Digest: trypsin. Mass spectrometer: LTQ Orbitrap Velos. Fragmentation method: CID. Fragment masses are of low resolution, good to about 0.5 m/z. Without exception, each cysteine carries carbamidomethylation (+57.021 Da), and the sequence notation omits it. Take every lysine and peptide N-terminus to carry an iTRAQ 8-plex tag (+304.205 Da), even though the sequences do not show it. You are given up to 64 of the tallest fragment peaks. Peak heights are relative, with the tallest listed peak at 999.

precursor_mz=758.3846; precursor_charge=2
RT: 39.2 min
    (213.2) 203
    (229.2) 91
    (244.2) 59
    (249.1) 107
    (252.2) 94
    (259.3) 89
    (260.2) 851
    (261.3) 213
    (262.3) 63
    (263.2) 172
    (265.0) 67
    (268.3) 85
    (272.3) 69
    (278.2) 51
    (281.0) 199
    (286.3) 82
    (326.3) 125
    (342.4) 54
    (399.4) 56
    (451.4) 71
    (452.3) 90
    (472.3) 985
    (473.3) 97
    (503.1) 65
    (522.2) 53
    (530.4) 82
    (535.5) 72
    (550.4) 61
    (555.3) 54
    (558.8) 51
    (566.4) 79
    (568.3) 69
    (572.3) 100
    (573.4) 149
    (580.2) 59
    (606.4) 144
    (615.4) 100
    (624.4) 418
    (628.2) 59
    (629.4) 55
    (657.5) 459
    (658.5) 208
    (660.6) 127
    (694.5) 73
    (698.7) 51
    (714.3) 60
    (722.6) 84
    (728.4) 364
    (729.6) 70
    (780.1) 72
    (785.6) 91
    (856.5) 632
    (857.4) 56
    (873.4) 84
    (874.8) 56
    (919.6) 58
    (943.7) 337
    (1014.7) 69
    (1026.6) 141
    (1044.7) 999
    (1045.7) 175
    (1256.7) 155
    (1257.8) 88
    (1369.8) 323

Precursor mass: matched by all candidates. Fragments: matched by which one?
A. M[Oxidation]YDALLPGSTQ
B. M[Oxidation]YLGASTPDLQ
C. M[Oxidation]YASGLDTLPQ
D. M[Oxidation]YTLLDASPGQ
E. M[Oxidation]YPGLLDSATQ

B: M[Oxidation]YLGASTPDLQ.

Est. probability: 99%
Matched peaks: y(2)+ 260.2, y(4)+ 472.3, y(5)+ 573.4, y(6)+ 660.6, b(1)+ 452.3, b(2)+ 615.4, b(3)+ 728.4, b(4)+ 785.6, b(5)+ 856.5, b(6)+ 943.7, b(7)+ 1044.7, b(9)+ 1256.7, b(10)+ 1369.8, y(5)-H2O+ 555.3, y(7)-NH3+ 714.3, b(7)-H2O+ 1026.6, y(4)+ iso1 473.3, b(3)+ iso1 729.6, b(5)+ iso1 857.4, b(7)+ iso1 1045.7, b(9)+ iso1 1257.8